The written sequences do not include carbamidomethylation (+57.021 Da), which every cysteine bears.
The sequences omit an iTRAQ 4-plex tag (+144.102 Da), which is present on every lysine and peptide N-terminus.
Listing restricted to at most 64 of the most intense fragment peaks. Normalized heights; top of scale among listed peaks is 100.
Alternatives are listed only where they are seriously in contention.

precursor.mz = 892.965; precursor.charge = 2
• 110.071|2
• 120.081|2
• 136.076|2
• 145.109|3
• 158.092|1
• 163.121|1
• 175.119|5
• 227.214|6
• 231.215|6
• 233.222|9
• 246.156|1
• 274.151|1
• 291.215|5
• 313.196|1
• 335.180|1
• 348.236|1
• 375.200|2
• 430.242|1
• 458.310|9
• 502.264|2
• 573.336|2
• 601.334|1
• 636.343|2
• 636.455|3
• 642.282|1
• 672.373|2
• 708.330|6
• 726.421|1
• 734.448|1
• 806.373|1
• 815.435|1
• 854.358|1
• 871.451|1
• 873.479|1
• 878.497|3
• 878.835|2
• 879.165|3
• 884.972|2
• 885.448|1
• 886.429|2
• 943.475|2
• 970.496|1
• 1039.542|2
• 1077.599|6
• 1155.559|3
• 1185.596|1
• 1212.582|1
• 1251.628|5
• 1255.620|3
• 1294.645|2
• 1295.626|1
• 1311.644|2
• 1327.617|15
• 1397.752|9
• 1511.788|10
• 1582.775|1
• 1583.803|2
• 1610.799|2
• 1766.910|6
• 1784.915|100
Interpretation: ETVPDYVIEDVLAR with a sodium ion in place of a proton (+21.982 Da) (unlocalised) - highly likely
Protein match: Plasmid stable inheritance protein (pemK, A0A1D3FQI9)
Organism: Neisseria gonorrhoeae
Matched peaks: 1784.915 [p], 1327.617 [b10], 1511.788 [y13], 458.310 [y4], 1077.599 [y9], 708.330 [b5], 175.119 [y1], 145.109 [whole tag], 136.076 [immonium Y], 1311.644 [y11], 1610.799 [b13], 375.200 [b2], 1294.645 [y11-NH3], 573.336 [y5], 274.151 [b1], 246.156 [y2], 158.092 [y1-NH3], 1212.582 [b9]

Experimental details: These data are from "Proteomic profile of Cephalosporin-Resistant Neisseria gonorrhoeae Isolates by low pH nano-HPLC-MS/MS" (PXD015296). Sample organism: Neisseria gonorrhoeae. Cells grown 20 h on GC agar, lysed in urea/SDS with sonication, reduced, alkylated, acetone-precipitated, trypsin-digested, iTRAQ 4plex labelled and pooled; high-pH RP fractionation into 12 fractions; nano-LC C18 on Q Exactive. Sample details: material: cells; medium: GC agar; time: 20 h growth; extract: whole-cell lysate, tryptic peptides; itraq channels: reference strain ATCC 49226 (114) and three cephalosporin-resistant clinical isolates (115, 116, 117). Enzyme: trypsin. Acquisition instrument: Q Exactive.